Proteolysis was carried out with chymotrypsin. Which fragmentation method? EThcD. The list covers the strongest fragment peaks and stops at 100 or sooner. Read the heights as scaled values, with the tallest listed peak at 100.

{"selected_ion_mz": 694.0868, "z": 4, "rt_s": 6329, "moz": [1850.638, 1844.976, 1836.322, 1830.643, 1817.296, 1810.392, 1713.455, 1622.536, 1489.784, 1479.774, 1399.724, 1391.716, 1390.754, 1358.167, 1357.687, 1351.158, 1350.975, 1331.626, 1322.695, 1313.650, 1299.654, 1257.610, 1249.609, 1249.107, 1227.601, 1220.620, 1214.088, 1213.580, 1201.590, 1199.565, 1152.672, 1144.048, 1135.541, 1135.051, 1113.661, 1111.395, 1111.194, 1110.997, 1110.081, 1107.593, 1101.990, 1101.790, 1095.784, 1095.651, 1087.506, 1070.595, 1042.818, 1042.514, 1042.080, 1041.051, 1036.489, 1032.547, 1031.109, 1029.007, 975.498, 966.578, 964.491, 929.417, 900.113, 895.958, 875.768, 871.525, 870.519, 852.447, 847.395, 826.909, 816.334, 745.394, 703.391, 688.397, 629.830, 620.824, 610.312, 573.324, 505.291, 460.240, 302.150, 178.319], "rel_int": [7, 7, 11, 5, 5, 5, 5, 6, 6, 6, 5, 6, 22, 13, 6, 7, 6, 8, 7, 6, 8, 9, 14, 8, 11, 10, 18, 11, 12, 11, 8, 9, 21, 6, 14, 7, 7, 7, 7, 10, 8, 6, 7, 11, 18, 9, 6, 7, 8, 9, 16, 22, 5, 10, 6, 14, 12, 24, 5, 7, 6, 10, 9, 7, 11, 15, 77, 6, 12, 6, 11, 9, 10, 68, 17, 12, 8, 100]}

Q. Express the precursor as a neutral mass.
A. It is 2772.318 Da, since (m/z − 1.00728) × 4 gives that value.

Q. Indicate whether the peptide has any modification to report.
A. Yes, the peptide is modified: carbamidomethylation on C10.

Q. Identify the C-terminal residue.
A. The residue is phenylalanine (F).

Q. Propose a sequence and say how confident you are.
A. MISRTPEVTC(+57.02)VVVDVSHEDPEVQF
Certainty: 99%

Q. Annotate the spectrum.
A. 1032.55 c9; 1135.54 z20^2; 1214.09 z21^2+i; 505.29 c4; 1036.49 z18^2; 1249.61 c22^2+i; 964.49 c17^2; 703.39 c6; 1199.57 c21^2; 1213.58 z21^2; 1029.01 c18^2; 1257.61 b11-NH3; 1249.11 c22^2; 852.45 c15^2; 895.96 c16^2; 745.39 c13^2; 1489.78 c13; 1313.65 z23^2; 875.77 c23^3; 1135.05 c20^2